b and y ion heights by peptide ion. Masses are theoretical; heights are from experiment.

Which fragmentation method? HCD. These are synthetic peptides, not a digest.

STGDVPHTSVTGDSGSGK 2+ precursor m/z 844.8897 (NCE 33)
* 147.113(20%) y_1+
* 189.087(15%) b_2+
* 204.134(27%) y_2+
* 291.166(17%) y_3+
* 348.188(22%) y_4+
* 361.135(65%) b_4+
* 435.220(35%) y_5+
* 460.204(18%) b_5+
* 566.765(22%) y_12++
* 607.268(12%) y_7+
* 615.291(83%) y_13++
* 708.316(37%) y_8+
* 795.363(28%) b_8+
* 807.384(22%) y_9+
* 894.416(53%) y_10+
* 995.464(64%) y_11+
* 1132.523(36%) y_12+
* 1229.576(100%) y_13+
* 1254.560(16%) b_13+

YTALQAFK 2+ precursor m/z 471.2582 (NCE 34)
* 147.113(61%) y_1+
* 265.118(24%) b_2+
* 294.181(27%) y_2+
* 365.218(49%) y_3+
* 493.277(27%) y_4+
* 606.361(32%) y_5+
* 677.398(100%) y_6+
* 778.446(84%) y_7+

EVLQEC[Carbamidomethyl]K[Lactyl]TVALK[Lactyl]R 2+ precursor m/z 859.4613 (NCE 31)
* 175.119(100%) y_1+
* 229.118(40%) b_2+
* 342.202(23%) b_3+
* 375.235(47%) y_2+
* 470.261(5%) b_4+
* 488.319(33%) y_3+
* 559.356(40%) y_4+
* 624.834(1%) y_9++
* 658.425(9%) y_5+
* 688.864(6%) y_10++
* 759.472(23%) y_6+
* 959.588(22%) y_7+

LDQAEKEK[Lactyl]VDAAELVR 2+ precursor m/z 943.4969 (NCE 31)
* 175.119(48%) y_1+
* 229.118(27%) b_2+
* 274.187(18%) y_2+
* 357.177(6%) b_3+
* 436.745(2%) y_8++
* 557.293(14%) b_9++
* 587.351(1%) y_5+
* 658.388(39%) y_6+
* 665.372(4%) y_11++
* 765.412(2%) y_13++
* 773.415(49%) y_7+
* 872.484(75%) y_8+
* 886.955(3%) y_15++
* 1072.600(100%) y_9+
* 1113.579(1%) b_9+
* 1201.642(82%) y_10+
* 1228.606(1%) b_10+
* 1612.807(2%) b_14+

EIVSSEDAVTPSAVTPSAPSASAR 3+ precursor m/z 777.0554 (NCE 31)
* 175.119(85%) y_1+
* 243.134(22%) b_2+
* 246.156(3%) y_2+
* 294.659(8%) y_6++
* 333.188(5%) y_3+
* 404.225(1%) y_4+
* 422.220(17%) y_9++
* 472.743(8%) y_10++
* 491.257(6%) y_5+
* 516.266(24%) b_5+
* 588.310(36%) y_6+
* 649.839(2%) y_14++
* 659.347(6%) y_7+
* 700.362(8%) y_15++
* 746.379(13%) y_8+
* 831.373(3%) b_8+
* 843.432(100%) y_9+
* 930.441(3%) b_9+
* 944.480(36%) y_10+
* 1031.489(27%) b_10+
* 1043.548(15%) y_11+
* 1114.585(2%) y_12+
* 1201.617(1%) y_13+
* 1215.574(1%) b_12+
* 1286.611(1%) b_13+
* 1298.670(6%) y_14+

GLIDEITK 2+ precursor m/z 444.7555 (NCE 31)
* 147.113(11%) y_1+
* 171.113(38%) b_2+
* 245.647(1%) y_4++
* 248.160(30%) y_2+
* 284.197(2%) b_3+
* 359.703(12%) y_6++
* 361.245(9%) y_3+
* 399.224(1%) b_4+
* 416.245(2%) y_7++
* 490.287(22%) y_4+
* 528.266(1%) b_5+
* 605.314(77%) y_5+
* 718.398(100%) y_6+
* 742.398(2%) b_7+
* 831.482(1%) y_7+

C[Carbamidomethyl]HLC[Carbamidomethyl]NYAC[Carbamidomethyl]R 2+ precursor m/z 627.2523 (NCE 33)
* 175.119(10%) y_1+
* 298.097(88%) b_2+
* 335.150(5%) y_2+
* 406.187(9%) y_3+
* 411.181(24%) b_3+
* 422.165(1%) y_6++
* 547.237(29%) y_8++
* 569.250(10%) y_4+
* 571.212(2%) b_4+
* 683.293(17%) y_5+
* 685.254(2%) b_5+
* 843.324(83%) y_6+
* 848.318(2%) b_6+
* 919.355(2%) b_7+
* 956.408(100%) y_7+
* 1079.386(1%) b_8+
* 1093.467(2%) y_8+

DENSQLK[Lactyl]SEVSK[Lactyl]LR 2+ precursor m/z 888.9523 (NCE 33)
* 175.119(28%) y_1+
* 245.077(25%) b_2+
* 288.203(14%) y_2+
* 359.120(13%) b_3+
* 446.152(12%) b_4+
* 488.319(7%) y_3+
* 574.210(6%) b_5+
* 575.351(30%) y_4+
* 674.420(16%) y_5+
* 687.294(6%) b_6+
* 803.462(16%) y_6+
* 890.494(100%) y_7+
* 1090.610(88%) y_8+
* 1203.694(58%) y_9+
* 1331.753(18%) y_10+
* 1418.785(8%) y_11+
* 1532.828(4%) y_12+

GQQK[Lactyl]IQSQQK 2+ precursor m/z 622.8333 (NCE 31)
* 147.113(50%) y_1+
* 186.087(88%) b_2+
* 275.171(30%) y_2+
* 314.146(28%) b_3+
* 403.230(15%) y_3+
* 466.264(20%) y_7++
* 485.751(3%) b_8++
* 490.262(74%) y_4+
* 514.262(39%) b_4+
* 530.293(16%) y_8++
* 594.323(9%) y_9++
* 618.321(91%) y_5+
* 627.346(14%) b_5+
* 731.405(100%) y_6+
* 755.405(3%) b_6+
* 931.521(63%) y_7+
* 970.495(1%) b_8+
* 1059.579(35%) y_8+
* 1098.554(3%) b_9+